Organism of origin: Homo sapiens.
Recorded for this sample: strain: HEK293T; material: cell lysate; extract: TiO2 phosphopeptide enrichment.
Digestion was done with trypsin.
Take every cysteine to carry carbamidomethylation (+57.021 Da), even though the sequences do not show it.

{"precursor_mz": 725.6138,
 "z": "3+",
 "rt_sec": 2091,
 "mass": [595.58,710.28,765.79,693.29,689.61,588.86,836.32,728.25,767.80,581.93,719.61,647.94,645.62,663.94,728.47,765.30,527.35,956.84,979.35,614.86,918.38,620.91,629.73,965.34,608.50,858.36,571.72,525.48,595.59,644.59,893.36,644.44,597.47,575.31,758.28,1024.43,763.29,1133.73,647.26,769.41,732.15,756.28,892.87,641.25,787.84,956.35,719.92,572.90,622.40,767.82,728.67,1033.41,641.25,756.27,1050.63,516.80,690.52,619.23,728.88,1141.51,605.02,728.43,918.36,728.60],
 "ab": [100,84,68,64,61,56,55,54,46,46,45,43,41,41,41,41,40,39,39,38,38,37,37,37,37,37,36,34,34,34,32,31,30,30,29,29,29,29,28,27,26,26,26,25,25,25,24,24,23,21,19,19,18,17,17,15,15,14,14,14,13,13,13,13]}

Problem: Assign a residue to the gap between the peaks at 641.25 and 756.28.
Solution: For a gap of 115.03, the match is aspartate (D), with residue mass 115.03.

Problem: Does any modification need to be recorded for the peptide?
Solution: Yes, this peptide carries phosphorylation on Y1 and phosphorylation on Y13.

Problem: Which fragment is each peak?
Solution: 571.72 -> b8^2; 595.58 -> y14^3; 641.25 -> b4; 647.26 -> y4; 710.28 -> y11^2; 719.61 -> precursor-H2O^3; 719.92 -> precursor-NH3^3; 756.28 -> b5; 767.80 -> y12^2; 836.32 -> y13^2; 892.87 -> y14^2; 918.38 -> y7; 979.35 -> b14^2; 1033.41 -> y8

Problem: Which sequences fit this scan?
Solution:
1. Y[+79.9663]FLHDDRDDGVDY[+79.9663]WAK 99%